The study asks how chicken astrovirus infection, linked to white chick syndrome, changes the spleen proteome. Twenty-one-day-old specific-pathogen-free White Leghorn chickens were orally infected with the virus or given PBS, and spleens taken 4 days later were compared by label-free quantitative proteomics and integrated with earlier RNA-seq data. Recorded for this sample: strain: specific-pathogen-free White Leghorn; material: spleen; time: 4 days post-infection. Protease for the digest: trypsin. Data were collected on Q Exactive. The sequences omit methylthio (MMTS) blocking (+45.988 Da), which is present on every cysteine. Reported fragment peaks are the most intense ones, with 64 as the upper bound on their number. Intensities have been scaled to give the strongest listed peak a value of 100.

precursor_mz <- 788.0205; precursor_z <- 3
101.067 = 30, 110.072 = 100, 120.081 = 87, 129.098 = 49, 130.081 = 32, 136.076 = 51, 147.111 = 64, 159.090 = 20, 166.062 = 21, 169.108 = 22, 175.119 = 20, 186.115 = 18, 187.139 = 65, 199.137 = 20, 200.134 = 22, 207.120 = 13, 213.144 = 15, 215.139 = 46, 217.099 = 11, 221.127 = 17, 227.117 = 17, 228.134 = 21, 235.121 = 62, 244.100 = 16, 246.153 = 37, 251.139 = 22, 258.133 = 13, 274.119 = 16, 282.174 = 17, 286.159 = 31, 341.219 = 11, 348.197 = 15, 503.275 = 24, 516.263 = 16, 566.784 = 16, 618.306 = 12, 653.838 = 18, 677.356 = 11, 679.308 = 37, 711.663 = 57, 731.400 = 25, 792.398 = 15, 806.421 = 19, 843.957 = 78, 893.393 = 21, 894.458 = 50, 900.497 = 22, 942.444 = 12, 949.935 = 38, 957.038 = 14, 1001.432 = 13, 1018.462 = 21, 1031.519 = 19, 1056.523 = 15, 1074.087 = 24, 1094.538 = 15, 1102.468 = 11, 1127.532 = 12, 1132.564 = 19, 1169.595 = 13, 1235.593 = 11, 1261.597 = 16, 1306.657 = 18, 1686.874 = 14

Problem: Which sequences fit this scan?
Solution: NDPHLCDFIETHYLDEQVK (prob. 0.99)

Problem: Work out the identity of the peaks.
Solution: H immonium 110.07 | F immonium 120.08 | Y immonium 136.08 | y1 147.11 | y4 503.28 | y8++ 516.26 | y9++ 566.78 | y5 618.31 | y16+++ 679.31 | y17+++ 711.66 | y6 731.40 | y14++ 893.39 | y7 894.46 | y15++ 949.94 | y16++ 1018.46 | y8 1031.52 | y9 1132.56 | y10 1261.60